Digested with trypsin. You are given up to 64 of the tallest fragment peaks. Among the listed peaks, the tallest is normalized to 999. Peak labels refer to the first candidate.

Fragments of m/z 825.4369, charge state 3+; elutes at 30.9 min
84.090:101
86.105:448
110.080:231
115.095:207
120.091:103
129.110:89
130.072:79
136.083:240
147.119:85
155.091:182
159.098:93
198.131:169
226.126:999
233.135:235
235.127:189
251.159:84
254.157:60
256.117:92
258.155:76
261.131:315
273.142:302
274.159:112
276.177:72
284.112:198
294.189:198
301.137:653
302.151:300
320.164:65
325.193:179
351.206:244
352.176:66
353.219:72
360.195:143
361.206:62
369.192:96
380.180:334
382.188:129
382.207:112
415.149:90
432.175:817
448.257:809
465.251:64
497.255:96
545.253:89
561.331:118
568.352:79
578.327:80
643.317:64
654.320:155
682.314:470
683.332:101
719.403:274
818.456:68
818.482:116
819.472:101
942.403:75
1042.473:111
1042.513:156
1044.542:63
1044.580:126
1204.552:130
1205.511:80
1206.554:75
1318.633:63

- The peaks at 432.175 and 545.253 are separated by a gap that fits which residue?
  Peak-to-peak difference 113.078; matches leucine or isoleucine (L/I), residue mass 113.084.

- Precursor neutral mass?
  With 1.00728 as the proton mass, (m/z − 1.00728) × 3 = 2473.289 Da.

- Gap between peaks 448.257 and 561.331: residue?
  The gap equals 113.074 and corresponds to leucine or isoleucine (L/I), which has a residue mass of 113.084.

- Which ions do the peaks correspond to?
  351.206 -> y3 +GFK, 448.257 -> y4 +P, 561.331 -> y5 +L, 719.403 -> y7 +GT, 818.482 -> y8 +V, 1044.580 -> y10 +PE, 432.175 -> b3 +NWM, 545.253 -> b4 +I, 682.314 -> b5 +H, 1204.552 -> b9, 465.251 -> y9-H2O²⁺, 415.149 -> b3-NH3, 654.320 -> a5, 302.151 -> int PGF, 360.195 -> int PYV, 497.255 -> int HPYV

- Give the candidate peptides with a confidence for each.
  NWMIHPYVYLIPEVGTLPGFK
Estimated probability: 99%

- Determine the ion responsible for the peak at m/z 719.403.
  The signal at m/z 719.403 corresponds to y7, namely the last 7 residues (GTLPGFK), charge 1+.

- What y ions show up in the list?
  y3, y4, y5, y7, y8 and y10.

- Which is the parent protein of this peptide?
  Outer membrane beta-barrel protein HofC (BIZ48_07650, A0A1Q9JBT2, Helicobacter pylori), residues 264 to 284.